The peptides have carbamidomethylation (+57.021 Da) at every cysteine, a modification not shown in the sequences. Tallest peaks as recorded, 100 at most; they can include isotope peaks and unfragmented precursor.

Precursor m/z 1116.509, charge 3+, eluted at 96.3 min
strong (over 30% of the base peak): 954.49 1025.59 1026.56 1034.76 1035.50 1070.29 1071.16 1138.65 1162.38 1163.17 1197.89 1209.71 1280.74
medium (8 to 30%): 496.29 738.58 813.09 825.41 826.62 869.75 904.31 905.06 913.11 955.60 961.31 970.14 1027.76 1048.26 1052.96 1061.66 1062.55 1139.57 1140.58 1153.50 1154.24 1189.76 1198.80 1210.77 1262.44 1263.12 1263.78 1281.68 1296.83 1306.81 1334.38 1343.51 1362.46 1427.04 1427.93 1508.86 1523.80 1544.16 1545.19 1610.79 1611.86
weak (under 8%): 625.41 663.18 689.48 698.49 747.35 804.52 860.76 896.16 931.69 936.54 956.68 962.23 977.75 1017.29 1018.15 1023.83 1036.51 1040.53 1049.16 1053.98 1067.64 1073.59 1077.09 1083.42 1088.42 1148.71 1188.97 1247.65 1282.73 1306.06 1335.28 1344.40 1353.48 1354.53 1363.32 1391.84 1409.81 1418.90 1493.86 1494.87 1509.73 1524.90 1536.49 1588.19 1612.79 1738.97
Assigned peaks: 496.29 [y4], 625.41 [y5], 825.41 [y7], 954.49 [y8], 1025.59 [y9], 1138.65 [y10], 1209.71 [y11], 1280.74 [y12], 1409.81 [y13], 1523.80 [y14], 1610.79 [y15], 977.75 [y18^2+], 1035.50 [b9], 1247.65 [b11], 747.35 [b13^2+], 813.09 [b14^2+], 869.75 [b15^2+], 913.11 [b16^2+], 970.14 [b17^2+], 1034.76 [b18^2+], 1070.29 [b19^2+], 1162.38 [b21^2+], 1197.89 [b22^2+], 1262.44 [b23^2+], 1362.46 [b25^2+], 1427.04 [b26^2+], 1544.16 [b28^2+], 936.54 [y8-H2O], 1263.78 [y12-NH3], 1296.83 [b24-H2O^2+], 738.58 [y6 or b13-H2O^2+], 955.60 [y8 13C], 1026.56 [y9 13C], 1036.51 [b9 13C], 1139.57 [y10 13C], 1210.77 [y11 13C], 1281.68 [y12 13C], 1524.90 [y14 13C], 1611.86 [y15 13C]
First choice: NYGPEAHEHPDFVMLSNEAAIAESLEYASR
How sure: 90%
Molecular formula: C146H215N39O50S
Calculated monoisotopic mass: 3346.5201 Da
Backbone bonds with an ion: 17 of 29
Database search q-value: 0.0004
Neutral mass: 3346.505 Da

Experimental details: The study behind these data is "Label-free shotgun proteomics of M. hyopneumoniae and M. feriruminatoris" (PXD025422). Species listed for the study: Mesomycoplasma hyopneumoniae 232 and Mycoplasma feriruminatoris. Sample conditions: strain: 232; material: cells; medium: Hayflick medium without glucose with 0.5% sodium pyruvate; time: 48 h growth. Digest: trypsin. How were the spectra acquired? On LTQ Orbitrap Velos, using CID. Expect fragment mass errors of up to 0.5 m/z.